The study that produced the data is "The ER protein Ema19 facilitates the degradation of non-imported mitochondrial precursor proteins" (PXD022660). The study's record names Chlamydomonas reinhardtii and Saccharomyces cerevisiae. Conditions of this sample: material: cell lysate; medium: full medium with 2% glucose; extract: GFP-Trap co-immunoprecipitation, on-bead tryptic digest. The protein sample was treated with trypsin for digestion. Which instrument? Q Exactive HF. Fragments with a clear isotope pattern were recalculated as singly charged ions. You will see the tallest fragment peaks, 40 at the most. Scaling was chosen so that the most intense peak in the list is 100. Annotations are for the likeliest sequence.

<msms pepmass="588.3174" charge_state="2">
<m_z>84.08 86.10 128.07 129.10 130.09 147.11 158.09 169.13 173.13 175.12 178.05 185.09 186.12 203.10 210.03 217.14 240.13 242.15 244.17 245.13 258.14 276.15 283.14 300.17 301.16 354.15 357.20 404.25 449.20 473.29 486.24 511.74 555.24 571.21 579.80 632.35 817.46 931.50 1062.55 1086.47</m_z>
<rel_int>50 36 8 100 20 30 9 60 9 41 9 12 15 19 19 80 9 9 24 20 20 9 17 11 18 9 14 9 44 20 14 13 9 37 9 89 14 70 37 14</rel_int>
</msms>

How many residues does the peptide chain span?
Number of residues: 10.

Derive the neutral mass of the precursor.
Computed: 1174.620 Da. Method: (m/z − 1.00728) × 2.

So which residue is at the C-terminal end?
Lysine, K.

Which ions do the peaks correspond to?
{"147.11": "y1 +K", "276.15": "y2 +E", "404.25": "y3 +K", "632.35": "y5 +PM", "817.46": "y7 +GK", "931.50": "y8 +N", "1062.55": "y9 +M", "245.13": "b2 +LM", "129.10": "y1-18", "130.09": "y1-17", "258.14": "y2-18", "217.14": "a2", "579.80": "prec-17^2", "186.12": "internal-GK", "300.17": "internal-NGK", "357.20": "internal-KPM", "486.24": "internal-PMKE", "84.08": "immonium K-17", "86.10": "immonium L/I"}

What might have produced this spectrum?
LMNGKPMKEK (very high, 99%)